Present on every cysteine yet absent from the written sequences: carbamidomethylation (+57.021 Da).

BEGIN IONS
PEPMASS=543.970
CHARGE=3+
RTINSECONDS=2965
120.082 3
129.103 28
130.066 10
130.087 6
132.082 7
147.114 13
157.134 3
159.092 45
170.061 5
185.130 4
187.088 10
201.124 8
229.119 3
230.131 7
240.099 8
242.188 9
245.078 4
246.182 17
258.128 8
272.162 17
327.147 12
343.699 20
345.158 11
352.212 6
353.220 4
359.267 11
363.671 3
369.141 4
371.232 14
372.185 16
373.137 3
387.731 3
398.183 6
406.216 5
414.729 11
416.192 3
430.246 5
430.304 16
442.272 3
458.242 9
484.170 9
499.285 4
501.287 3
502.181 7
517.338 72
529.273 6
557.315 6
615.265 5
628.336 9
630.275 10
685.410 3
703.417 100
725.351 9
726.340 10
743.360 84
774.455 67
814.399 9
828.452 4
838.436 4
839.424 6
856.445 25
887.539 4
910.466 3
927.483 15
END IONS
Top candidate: LKEQEDIAWSALVK (near certain, 99%)
PTMs: none
Chemical formula: C74H120N18O23
Share of listed intensity explained: 83%
Backbone bonds with an ion: 12 of 13
From protein: Probable methyltransferase-like protein 25 (METTL25, Q8N6Q8)
Residues: 570-583
Protein's organism: Homo sapiens
Observed mass: 1628.888 Da
Assigned peaks: y6+ 703.417, b6+ 743.360, y5+ 517.338, y7+ 774.455, W immonium 159.092, y1-H2O+ 129.103, b7+ 856.445, y6-NH3++ 343.699, y2+ 246.182, internal SAL 272.162, y4+ 430.304, b6++ 372.185, b8+ 927.483, b3+ 371.232, y1+ 147.114, internal AWS-H2O 327.147, internal AWS 345.158, y3+ 359.267, b6-NH3+ 726.340, b5+ 628.336, internal IAWS 458.242, b2+ 242.188, b6-H2O+ 725.351, internal DI-CO 201.124, internal EQED 502.181, y6++ 352.212, b7-NH3+ 839.424, y1-NH3+ 130.087, a7+ 828.452, internal IA 185.130, b3-H2O+ 353.220, b4+ 499.285, y8+ 887.539, b7-H2O+ 838.436, internal ED 245.078, internal AWSA 416.192, b6-NH3++ 363.671, y6-H2O+ 685.410, internal IA-CO 157.134, y7++ 387.731, internal DI 229.119, internal QED 373.137

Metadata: Sample from Homo sapiens. The fragmentation method was HCD.